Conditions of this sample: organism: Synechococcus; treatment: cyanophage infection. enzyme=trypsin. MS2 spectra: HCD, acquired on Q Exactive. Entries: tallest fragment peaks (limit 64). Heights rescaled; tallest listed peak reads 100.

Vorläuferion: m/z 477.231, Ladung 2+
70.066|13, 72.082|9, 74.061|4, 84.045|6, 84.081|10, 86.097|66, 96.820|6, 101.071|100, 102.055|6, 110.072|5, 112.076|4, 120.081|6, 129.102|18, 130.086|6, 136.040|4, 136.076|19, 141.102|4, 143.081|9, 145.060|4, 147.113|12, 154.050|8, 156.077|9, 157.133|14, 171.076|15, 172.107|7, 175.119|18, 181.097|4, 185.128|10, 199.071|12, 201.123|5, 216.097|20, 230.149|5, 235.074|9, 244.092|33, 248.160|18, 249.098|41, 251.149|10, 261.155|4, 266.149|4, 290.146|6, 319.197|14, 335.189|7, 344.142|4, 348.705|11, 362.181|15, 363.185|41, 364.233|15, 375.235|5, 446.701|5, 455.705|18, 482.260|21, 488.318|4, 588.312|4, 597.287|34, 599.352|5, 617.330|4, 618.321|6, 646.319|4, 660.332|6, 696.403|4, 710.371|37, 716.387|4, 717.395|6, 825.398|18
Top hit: [Carbamidomethyl]-ADIDYATK
Chance of being right: 85%
Lower-ranked matches: anything else (confidence 15%)
Modified residues: carbamidomethylation on the N-terminus; Molecular formula: C41H64N10O16; Calculated monoisotopic mass: 952.4502 Da; Bonds covered: 7 of 7
Annotation:
y(1) 147.113
y(2) 248.160
y(3) 319.197
y(4) 482.260
y(5) 597.287
y(6) 710.371
y(7) 825.398
b(2) 244.092
y(1)-H2O 129.102
y(1)-NH3 130.086
y(2)-H2O 230.149
a(1) 101.071
a(2) 216.097
int(DID) 344.142
Imm-T 74.061
Imm-K-NH3 84.081
Imm-L/I 86.097
Imm-Y 136.076